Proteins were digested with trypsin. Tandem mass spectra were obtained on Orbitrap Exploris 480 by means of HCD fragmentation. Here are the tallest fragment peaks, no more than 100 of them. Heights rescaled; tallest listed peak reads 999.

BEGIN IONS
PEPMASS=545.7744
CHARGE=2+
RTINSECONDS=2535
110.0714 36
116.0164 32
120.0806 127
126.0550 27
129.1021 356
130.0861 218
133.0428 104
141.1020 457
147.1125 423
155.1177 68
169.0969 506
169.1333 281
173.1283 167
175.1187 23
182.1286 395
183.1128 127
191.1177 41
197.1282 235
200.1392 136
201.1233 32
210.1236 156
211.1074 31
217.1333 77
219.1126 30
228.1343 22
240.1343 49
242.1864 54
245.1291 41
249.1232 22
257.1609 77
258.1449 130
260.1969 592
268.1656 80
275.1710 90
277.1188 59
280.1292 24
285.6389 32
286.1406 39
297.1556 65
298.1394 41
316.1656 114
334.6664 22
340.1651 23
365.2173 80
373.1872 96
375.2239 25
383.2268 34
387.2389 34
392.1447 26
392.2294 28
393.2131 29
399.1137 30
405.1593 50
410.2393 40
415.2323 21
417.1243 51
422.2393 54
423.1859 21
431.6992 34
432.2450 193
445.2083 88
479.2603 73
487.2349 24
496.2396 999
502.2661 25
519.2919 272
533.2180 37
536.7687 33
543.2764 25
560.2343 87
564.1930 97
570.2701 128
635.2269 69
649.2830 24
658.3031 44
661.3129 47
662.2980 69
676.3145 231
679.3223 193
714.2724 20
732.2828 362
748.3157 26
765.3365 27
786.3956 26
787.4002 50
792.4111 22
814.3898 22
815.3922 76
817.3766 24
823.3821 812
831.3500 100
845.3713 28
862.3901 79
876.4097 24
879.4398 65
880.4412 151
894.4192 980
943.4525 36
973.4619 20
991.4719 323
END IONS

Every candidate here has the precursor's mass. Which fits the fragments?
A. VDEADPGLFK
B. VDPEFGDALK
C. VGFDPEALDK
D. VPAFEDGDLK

D fits best. Matched ions (b and y): 3 for A, 5 for B, 4 for C and 13 for D.

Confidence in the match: 0.99
What each peak is: imm. F at 120.0806 | y1-H2O at 129.1021 | y1-NH3 at 130.0861 | int(PA-CO) at 141.1020 | y1 at 147.1125 | int(PA) at 169.0969 | a2 at 169.1333 | int(AF-CO) at 191.1177 | b2 at 197.1282 | int(AF) at 219.1126 | y2-H2O at 242.1864 | int(FE-CO) at 249.1232 | y2 at 260.1969 | b3 at 268.1656 | int(FE) at 277.1188 | int(GDL) at 286.1406 | int(PAF) at 316.1656 | y3 at 375.2239 | a4 at 387.2389 | int(FED) at 392.1447 | b4 at 415.2323 | int(EDGD) at 417.1243 | y4 at 432.2450 | int(PAFE) at 445.2083 | y9-H2O²⁺ at 487.2349 | y9²⁺ at 496.2396 | parent-H2O²⁺ at 536.7687 | int(PAFED) at 560.2343 | y6-H2O at 658.3031 | y6 at 676.3145 | y7 at 823.3821 | b8 at 831.3500 | y8-H2O at 876.4097 | y8 at 894.4192 | y9-H2O at 973.4619 | y9 at 991.4719